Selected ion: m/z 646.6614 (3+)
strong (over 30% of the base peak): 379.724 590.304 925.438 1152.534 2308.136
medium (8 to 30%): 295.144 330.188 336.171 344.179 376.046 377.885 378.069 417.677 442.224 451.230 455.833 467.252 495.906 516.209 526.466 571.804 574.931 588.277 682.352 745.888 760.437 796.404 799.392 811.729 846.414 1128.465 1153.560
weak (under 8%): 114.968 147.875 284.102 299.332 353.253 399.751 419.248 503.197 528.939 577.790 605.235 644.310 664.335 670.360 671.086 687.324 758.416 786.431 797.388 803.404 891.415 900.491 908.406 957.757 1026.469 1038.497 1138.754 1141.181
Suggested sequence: VYRGNPVGGLEDQFGTTK
Confidence in the match: 90%
Elemental formula: C85H132N24O28
Monoisotopic mass: 1936.9643 Da
Cleavages seen: 7 of 17
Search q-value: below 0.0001
Protein match: RagB/SusD domain protein (Fjoh_2044, A5FI96)
Order taken from the database: V1-R3, G4-N5, D12-K18
Fragment matches: b6++ (344.179); b3+ (419.248); b9-NH3++ (442.224); b11++ (571.804); b5+ (590.304); y6-NH3+ (664.335); b7+ (786.431); y8-NH3+ (908.406); y8+ (925.438); y9+ (1038.497); y11+ (1152.534)

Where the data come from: Species sampled: Flavobacterium johnsoniae. Digestion was done with trypsin. Instrument | timsTOF Pro.